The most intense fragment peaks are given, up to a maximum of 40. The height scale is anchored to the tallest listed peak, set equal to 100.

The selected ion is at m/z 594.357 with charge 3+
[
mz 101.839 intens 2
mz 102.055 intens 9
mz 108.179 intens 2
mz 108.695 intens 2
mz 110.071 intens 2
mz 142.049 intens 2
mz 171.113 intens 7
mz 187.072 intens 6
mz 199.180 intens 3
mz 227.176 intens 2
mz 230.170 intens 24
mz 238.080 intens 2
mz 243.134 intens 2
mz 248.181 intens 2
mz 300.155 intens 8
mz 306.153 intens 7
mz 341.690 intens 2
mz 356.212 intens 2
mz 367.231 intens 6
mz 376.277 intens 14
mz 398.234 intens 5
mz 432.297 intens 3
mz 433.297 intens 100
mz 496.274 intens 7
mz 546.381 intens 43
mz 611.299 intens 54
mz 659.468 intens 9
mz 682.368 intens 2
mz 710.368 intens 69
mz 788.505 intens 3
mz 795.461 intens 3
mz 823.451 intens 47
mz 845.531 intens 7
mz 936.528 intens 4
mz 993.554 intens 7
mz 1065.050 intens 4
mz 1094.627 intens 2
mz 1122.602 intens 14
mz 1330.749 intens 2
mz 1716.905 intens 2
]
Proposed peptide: (tmt)-HEDVILGELLGK(tmt) 99%
Modified residues: a TMT 6/10/11-plex tag on the N-terminus and a TMT 6/10/11-plex tag on K12
Elemental formula: C75[13C]8H139N17[15N]2O23
Calculated monoisotopic mass: 1780.0500 Da
Intensity explained: 94%
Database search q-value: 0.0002
Source protein: Tyrosine-protein kinase Fer (FER, P16591)
Location: 560-571
Species: Homo sapiens
Measured neutral mass: 1780.049 Da
Ion assignments: 433.297 [y2]; 710.368 [b4]; 611.299 [b3]; 823.451 [b5]; 546.381 [y3]; 230.170 [intact tag]; 376.277 [y1]; 1122.602 [b8]; 659.468 [y4]; 102.055 [immonium E]; 300.155 [int LGE]; 496.274 [b2]; 993.554 [b7]; 845.531 [y6]; 171.113 [int LG]; 306.153 [b3^2+]; 187.072 [int GE]; 367.231 [b1]; 936.528 [b6]; 199.180 [int IL-CO]; 795.461 [a5]; 788.505 [y5]; 110.071 [immonium H]; 1330.749 [b10-H2O]; 227.176 [int IL]; 243.134 [int EL]; 682.368 [a4]

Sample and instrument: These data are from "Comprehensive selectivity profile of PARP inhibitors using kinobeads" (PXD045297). Sample origin: Homo sapiens. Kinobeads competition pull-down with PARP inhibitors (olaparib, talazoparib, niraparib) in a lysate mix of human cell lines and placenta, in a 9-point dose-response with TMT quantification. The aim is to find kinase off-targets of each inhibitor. Conditions of this sample: material: lysate mix of HEK293, K-562, HepG2 cells and placenta; method: kinobeads pull-down, TMT labelled. The proteins underwent trypsin digestion.